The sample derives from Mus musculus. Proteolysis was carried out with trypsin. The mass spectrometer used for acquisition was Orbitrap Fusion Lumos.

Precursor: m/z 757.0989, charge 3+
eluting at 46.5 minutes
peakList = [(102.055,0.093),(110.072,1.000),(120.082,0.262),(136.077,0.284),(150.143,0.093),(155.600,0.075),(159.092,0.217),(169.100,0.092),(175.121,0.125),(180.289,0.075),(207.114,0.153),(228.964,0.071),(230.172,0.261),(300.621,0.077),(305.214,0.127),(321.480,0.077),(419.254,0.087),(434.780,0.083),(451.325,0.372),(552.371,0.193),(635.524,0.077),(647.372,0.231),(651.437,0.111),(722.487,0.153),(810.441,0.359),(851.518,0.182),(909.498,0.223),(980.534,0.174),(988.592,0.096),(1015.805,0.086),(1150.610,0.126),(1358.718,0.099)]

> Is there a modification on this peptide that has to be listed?
Yes. Modification entry: a TMTpro tag on the N-terminus and a TMTpro tag on K15.

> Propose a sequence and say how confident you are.
#1 [TMTpro]-NLDYVATSIHEAVTK[TMTpro]	confident, 99%

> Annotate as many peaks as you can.
451.325 y1, 552.371 y2, 651.437 y3, 722.487 y4, 851.518 y5, 988.592 y6, 419.254 b1, 647.372 b3, 810.441 b4, 909.498 b5, 980.534 b6, 1150.610 b8-H2O, 102.055 E immonium, 110.072 H immonium, 136.077 Y immonium, 305.214 intact tag

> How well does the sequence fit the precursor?
m/z (calc) = 757.0943; error = +6.1 ppm.

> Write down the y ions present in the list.
y1, y2, y3, y4, y5 and y6.